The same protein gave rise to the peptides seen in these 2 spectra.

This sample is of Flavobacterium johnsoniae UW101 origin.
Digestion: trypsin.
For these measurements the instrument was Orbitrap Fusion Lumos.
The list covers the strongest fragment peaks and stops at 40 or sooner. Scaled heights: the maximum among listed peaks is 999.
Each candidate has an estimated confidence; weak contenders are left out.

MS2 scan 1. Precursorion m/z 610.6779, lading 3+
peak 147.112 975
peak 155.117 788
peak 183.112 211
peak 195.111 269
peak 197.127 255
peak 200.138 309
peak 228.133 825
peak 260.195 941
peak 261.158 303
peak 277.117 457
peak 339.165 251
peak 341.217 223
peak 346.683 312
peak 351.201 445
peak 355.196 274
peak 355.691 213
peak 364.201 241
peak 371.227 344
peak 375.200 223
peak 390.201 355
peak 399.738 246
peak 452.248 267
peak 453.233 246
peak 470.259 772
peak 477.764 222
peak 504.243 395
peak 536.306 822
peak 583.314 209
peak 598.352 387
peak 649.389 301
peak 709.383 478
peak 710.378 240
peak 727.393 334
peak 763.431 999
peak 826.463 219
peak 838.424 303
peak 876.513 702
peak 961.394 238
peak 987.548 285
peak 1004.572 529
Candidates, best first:
1. (+26.02)-KVTDKEVQINIFEIK [probable]
What each peak is:
y6: 763.431
y1: 147.112
y2: 260.195
internal VQ: 228.133
y4: 536.306
b1: 155.117
b4: 470.259
y7: 876.513
y8: 1004.572
b6-18: 709.383
internal FE: 277.117
internal NIFE: 504.243
b5: 598.352
internal IFE: 390.201
y3-18: 371.227
b6: 727.393
internal VQ-28: 200.138
internal IF: 261.158
y5: 649.389
y8-17: 987.548
b6-18^2: 355.196
b4-18: 452.248
b4-17: 453.233
b6^2: 364.201
internal VQI: 341.217
internal NIF: 375.200
b8^2: 477.764
b7: 826.463
b6-17^2: 355.691

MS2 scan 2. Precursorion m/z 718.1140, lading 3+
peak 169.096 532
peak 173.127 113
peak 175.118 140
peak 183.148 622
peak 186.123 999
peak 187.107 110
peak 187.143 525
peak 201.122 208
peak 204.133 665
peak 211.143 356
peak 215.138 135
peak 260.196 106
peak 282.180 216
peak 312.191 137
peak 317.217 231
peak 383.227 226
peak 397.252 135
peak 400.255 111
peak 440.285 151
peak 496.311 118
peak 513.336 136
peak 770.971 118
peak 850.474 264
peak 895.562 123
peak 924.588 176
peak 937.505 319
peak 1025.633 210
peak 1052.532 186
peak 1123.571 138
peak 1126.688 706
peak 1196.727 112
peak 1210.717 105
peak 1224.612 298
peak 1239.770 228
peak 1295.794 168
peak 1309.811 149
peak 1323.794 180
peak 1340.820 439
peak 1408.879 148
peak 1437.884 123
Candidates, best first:
1. TLK(+57.02)LVTVTITTARPGIIIGK [probable]
What each peak is:
y2-18: 186.123
y11: 1126.688
y2: 204.133
a2: 187.143
y13: 1340.820
y3: 317.217
y12: 1239.770
b3-17: 383.227
y10: 1025.633
internal VT: 201.122
y13-17: 1323.794
y9: 924.588
b4: 513.336
b2: 215.138
b8-18: 895.562
y15^2: 770.971
b4-17: 496.311
internal VT-28: 173.127
b3: 400.255
y2-17: 187.107

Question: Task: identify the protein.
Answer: Small ribosomal subunit protein uS3 (rpsC, A5FMZ4).

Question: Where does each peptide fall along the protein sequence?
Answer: TLKLVTVTITTARPGIIIGK (59-78), KVTDKEVQINIFEIK (92-106).

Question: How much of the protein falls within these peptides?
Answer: 35 of its 252 residues (14%).